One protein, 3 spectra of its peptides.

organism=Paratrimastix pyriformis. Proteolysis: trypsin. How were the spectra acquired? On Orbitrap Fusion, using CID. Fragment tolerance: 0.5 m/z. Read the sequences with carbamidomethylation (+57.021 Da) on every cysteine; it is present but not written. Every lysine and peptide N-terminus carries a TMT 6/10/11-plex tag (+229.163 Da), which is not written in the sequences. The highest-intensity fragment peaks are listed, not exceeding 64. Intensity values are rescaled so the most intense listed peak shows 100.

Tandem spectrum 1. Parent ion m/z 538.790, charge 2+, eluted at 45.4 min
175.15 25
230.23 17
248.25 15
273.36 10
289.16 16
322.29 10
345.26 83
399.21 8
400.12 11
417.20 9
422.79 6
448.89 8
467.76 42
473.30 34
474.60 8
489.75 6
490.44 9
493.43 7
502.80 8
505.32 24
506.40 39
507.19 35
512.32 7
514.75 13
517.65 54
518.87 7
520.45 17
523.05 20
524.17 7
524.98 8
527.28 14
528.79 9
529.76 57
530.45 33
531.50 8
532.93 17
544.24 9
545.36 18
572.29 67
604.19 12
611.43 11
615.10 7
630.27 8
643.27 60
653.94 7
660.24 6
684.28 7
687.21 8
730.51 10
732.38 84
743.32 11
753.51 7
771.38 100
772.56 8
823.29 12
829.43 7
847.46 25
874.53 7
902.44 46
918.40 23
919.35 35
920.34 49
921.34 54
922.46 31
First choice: DQVAQMR
Certainty: almost certain
Not ruled out: none found
Fragment assignments:
175.15 25 y1
230.23 17 ?
248.25 15 ?
273.36 10 ?
289.16 16 y2-NH3
322.29 10 ?
345.26 83 b1
399.21 8 ?
400.12 11 ?
417.20 9 y3-NH3
422.79 6 ?
448.89 8 ?
467.76 42 ?
473.30 34 b2
474.60 8 ?
489.75 6 ?
490.44 9 ?
493.43 7 ?
502.80 8 ?
505.32 24 y4
506.40 39 ?
507.19 35 ?
512.32 7 ?
514.75 13 ?
517.65 54 ?
518.87 7 ?
520.45 17 ?
523.05 20 ?
524.17 7 ?
524.98 8 ?
527.28 14 ?
528.79 9 ?
529.76 57 precursor-H2O(2+)
530.45 33 ?
531.50 8 ?
532.93 17 ?
544.24 9 a3
545.36 18 ?
572.29 67 b3
604.19 12 y5
611.43 11 ?
615.10 7 ?
630.27 8 ?
643.27 60 b4
653.94 7 ?
660.24 6 ?
684.28 7 ?
687.21 8 ?
730.51 10 ?
732.38 84 y6
743.32 11 ?
753.51 7 b5-H2O
771.38 100 b5
772.56 8 b5 iso1
823.29 12 ?
829.43 7 ?
847.46 25 ?
874.53 7 a6
902.44 46 b6
918.40 23 ?
919.35 35 ?
920.34 49 ?
921.34 54 ?
922.46 31 ?

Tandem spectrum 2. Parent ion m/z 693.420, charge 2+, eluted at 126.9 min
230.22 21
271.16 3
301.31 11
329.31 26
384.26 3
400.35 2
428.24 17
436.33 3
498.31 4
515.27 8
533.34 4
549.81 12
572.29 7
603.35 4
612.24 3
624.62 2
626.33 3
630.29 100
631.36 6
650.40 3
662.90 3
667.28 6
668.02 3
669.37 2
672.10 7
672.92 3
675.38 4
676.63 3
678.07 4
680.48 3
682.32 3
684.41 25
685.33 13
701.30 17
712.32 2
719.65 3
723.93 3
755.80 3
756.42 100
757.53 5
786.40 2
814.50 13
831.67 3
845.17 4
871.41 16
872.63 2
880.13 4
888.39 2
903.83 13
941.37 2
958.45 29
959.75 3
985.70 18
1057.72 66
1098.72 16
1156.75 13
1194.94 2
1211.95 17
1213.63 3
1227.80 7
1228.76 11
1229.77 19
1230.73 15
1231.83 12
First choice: VVSDALGNLLR
Certainty: almost certain
Not ruled out: none found
Fragment assignments:
230.22 21 ?
271.16 3 y2-NH3
301.31 11 a1
329.31 26 b1
384.26 3 y3-NH3
400.35 2 a2
428.24 17 b2
436.33 3 ?
498.31 4 ?
515.27 8 y4 or b3
533.34 4 ?
549.81 12 ?
572.29 7 y5
603.35 4 ?
612.24 3 b4-H2O
624.62 2 ?
626.33 3 ?
630.29 100 b4
631.36 6 b4 iso1
650.40 3 ?
662.90 3 ?
667.28 6 ?
668.02 3 ?
669.37 2 ?
672.10 7 ?
672.92 3 ?
675.38 4 ?
676.63 3 ?
678.07 4 ?
680.48 3 ?
682.32 3 ?
684.41 25 precursor-H2O(2+)
685.33 13 y6
701.30 17 b5
712.32 2 ?
719.65 3 ?
723.93 3 ?
755.80 3 ?
756.42 100 y7
757.53 5 y7 iso1
786.40 2 a6
814.50 13 b6
831.67 3 ?
845.17 4 ?
871.41 16 y8 or b7
872.63 2 ?
880.13 4 ?
888.39 2 ?
903.83 13 ?
941.37 2 y9-NH3
958.45 29 y9
959.75 3 ?
985.70 18 ?
1057.72 66 y10
1098.72 16 b9
1156.75 13 ?
1194.94 2 ?
1211.95 17 ?
1213.63 3 ?
1227.80 7 ?
1228.76 11 ?
1229.77 19 ?
1230.73 15 ?
1231.83 12 ?

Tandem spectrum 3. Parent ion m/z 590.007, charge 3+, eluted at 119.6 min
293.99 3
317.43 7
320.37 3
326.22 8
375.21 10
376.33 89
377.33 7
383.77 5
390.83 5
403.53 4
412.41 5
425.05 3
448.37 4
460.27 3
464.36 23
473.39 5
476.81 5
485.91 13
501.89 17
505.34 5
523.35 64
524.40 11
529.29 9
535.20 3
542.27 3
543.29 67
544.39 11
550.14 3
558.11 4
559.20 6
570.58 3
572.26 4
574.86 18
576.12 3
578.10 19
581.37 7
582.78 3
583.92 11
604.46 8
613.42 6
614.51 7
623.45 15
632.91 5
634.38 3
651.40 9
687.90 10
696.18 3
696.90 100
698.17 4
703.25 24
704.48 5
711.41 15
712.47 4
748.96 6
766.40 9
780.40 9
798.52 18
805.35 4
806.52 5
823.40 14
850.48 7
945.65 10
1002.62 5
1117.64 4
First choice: TLVPASFGDQFK
Certainty: almost certain
Not ruled out: none found
Fragment assignments:
293.99 3 ?
317.43 7 ?
320.37 3 ?
326.22 8 y3(2+)
375.21 10 ?
376.33 89 y1
377.33 7 y1 iso1
383.77 5 ?
390.83 5 ?
403.53 4 ?
412.41 5 ?
425.05 3 ?
448.37 4 ?
460.27 3 ?
464.36 23 b7-H2O(2+)
473.39 5 b7(2+)
476.81 5 ?
485.91 13 y6(2+)
501.89 17 b8(2+)
505.34 5 y2-H2O
523.35 64 y2
524.40 11 y2 iso1
529.29 9 y7(2+)
535.20 3 ?
542.27 3 ?
543.29 67 b3
544.39 11 b3 iso1
550.14 3 ?
558.11 4 ?
559.20 6 ?
570.58 3 ?
572.26 4 ?
574.86 18 ?
576.12 3 ?
578.10 19 ?
581.37 7 ?
582.78 3 ?
583.92 11 precursor-H2O(3+)
604.46 8 ?
613.42 6 y9(2+)
614.51 7 ?
623.45 15 b10(2+)
632.91 5 ?
634.38 3 y3-NH3
651.40 9 y3
687.90 10 b11-H2O(2+)
696.18 3 ?
696.90 100 b11(2+)
698.17 4 ?
703.25 24 ?
704.48 5 ?
711.41 15 b5
712.47 4 b5 iso1
748.96 6 ?
766.40 9 y4
780.40 9 b6-H2O
798.52 18 b6
805.35 4 ?
806.52 5 ?
823.40 14 y5
850.48 7 ?
945.65 10 b7
1002.62 5 b8
1117.64 4 b9

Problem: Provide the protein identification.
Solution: Phosphatidylinositol glycan anchor biosynthesis class U protein (PAPYR_446, A0ABQ8UVR3).